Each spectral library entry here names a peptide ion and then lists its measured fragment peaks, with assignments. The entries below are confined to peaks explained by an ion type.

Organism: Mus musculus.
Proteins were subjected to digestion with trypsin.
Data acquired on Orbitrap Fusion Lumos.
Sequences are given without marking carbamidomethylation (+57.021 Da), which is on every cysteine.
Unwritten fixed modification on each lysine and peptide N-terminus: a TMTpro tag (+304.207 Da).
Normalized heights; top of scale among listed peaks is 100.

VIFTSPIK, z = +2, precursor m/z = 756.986
120.08	64	imm(F)
305.21	54	cleaved tag
376.29	23	a1
404.28	57	b1
451.32	100	y1
517.37	27	b2
564.40	9	y2
661.46	37	y3
664.43	16	b3
748.49	13	y4
765.48	11	b4
834.50	7	b5-H2O
849.53	10	y5
852.51	10	b5
996.60	7	y6
1109.69	8	y7
Match confidence: confident, 99%